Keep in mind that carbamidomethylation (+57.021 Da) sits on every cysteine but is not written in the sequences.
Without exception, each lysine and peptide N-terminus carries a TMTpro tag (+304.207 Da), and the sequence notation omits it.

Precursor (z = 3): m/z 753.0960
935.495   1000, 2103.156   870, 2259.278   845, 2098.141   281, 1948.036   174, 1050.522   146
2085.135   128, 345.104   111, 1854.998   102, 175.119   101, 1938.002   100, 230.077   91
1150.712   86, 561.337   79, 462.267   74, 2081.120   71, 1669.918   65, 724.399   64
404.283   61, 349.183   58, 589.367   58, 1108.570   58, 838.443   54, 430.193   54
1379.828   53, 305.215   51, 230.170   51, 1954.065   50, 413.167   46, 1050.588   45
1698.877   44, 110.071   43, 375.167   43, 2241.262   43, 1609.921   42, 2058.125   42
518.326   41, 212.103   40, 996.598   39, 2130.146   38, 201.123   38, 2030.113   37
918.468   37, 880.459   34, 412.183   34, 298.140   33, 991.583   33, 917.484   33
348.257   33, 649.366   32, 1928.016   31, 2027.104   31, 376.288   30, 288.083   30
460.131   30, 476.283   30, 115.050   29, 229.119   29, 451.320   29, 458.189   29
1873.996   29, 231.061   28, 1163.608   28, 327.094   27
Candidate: VNMTELDKEISTLR
Assignment confidence: fairly confident
Modifications: only the fixed ones
Elemental formula: C85[13C]14H171N21[15N]4O31S
Cleavages seen: 7 of 13
Protein match: Disheveled-associated activator of morphogenesis 1 (Daam1, A0A8I6GM04)
Location: 887-900
Taxon: Rattus norvegicus
Observed mass: 2256.266 Da
Ion assignments:
- 175.119: y1
- 305.215: tag ion
- 376.288: a1
- 404.283: b1
- 476.283: y4
- 518.326: b2
- 589.367: y5
- 649.366: b3
- 1150.712: y7

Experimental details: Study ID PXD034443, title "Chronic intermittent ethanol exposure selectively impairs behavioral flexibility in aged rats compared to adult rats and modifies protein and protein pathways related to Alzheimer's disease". Sample from Rattus norvegicus. The sample: material: hippocampus; time: young adult (8 weeks old at start); tmt mix: ethanol gavage and water gavage rats; fraction: 3. Proteins were cut into peptides with trypsin. Acquisition instrument: Q Exactive HF.